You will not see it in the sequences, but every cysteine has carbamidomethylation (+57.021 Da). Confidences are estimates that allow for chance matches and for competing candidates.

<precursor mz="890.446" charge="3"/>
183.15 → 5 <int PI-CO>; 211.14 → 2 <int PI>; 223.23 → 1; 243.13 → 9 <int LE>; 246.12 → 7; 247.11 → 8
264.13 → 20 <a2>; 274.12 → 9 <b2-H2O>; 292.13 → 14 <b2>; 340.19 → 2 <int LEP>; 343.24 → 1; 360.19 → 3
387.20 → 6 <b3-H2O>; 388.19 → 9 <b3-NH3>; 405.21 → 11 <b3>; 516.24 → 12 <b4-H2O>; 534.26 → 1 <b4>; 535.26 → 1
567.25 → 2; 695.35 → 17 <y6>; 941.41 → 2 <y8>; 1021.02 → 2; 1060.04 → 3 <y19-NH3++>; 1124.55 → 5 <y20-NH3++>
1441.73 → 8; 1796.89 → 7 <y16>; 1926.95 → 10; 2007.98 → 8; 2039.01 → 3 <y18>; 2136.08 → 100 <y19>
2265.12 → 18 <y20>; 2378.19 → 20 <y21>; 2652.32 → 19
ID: QYLEPIESSILAIRDMDYGGRDK (confidence 0.90)
Modified residues: none; Elemental formula: C116H185N31O39S; Calculated monoisotopic mass: 2668.3167 Da; Intensity explained: 80%; Source protein: DUF3108 domain-containing protein (NVIE_027780, A0A060HPJ0); Protein positions: 125-147; Species: Nitrososphaera viennensis; Stretches of unproven order: Q1-Y2, I6-E7, S8-D15, M16-D17, Y18-K23

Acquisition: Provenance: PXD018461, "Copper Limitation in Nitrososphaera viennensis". The sample is from Nitrososphaera viennensis EN76. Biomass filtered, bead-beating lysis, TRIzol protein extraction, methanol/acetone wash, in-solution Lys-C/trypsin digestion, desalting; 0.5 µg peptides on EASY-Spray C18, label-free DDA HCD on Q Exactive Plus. The digesting enzyme was trypsin. The mass spectrometer was Q Exactive Plus. Fragments with a clear isotope pattern were recalculated as singly charged ions.